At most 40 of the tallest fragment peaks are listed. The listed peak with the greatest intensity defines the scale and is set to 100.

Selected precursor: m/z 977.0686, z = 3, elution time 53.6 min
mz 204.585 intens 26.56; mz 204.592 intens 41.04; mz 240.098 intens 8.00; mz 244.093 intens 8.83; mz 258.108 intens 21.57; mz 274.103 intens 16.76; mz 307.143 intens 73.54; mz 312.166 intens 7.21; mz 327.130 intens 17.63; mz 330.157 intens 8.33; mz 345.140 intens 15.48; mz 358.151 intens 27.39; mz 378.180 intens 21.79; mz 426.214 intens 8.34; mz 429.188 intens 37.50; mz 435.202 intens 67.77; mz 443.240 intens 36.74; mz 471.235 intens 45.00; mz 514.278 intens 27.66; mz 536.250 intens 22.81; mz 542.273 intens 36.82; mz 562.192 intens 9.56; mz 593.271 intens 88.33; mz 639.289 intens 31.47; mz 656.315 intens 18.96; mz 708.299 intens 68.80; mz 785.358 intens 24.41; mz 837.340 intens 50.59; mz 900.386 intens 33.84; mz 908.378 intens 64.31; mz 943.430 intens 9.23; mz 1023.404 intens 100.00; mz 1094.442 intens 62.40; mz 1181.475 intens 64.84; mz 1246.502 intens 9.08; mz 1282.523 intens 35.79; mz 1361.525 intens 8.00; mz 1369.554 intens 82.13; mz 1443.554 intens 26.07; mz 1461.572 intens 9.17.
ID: IGGGWANEDGC[+57.0215]QDTVSTSADAEDGTGAC[+57.0215]K (99%)
PTMs: carbamidomethylation on C11 and carbamidomethylation on C28
Formula: C115H177N35O51S2
Calculated mass: 2928.1774 Da
Backbone bonds with an ion: 19 of 28
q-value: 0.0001
Residues whose order the peaks leave open: I1-W5, G10-T14, C28-K29
What each peak is:
- y2, 307.143
- y3, 378.180
- y4, 435.202
- y5, 536.250
- y6, 593.271
- y7, 708.299
- y8, 837.340
- y9, 908.378
- y10, 1023.404
- y11, 1094.442
- y12, 1181.475
- y13, 1282.523
- y14, 1369.554
- b5, 471.235
- b6, 542.273
- b7, 656.315
- b8, 785.358
- b9, 900.386
- b14, 1461.572
- b7-NH3, 639.289
- b14-H2O, 1443.554
- a5, 443.240
- a6, 514.278
- int NE, 244.093
- int ADA, 258.108
- int SAD, 274.103
- int QDT-H2O, 327.130
- int QDT, 345.140
- int GGGW, 358.151
- int GWAN, 429.188

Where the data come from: Cleavage enzyme: trypsin. The instrument in this experiment was Q Exactive.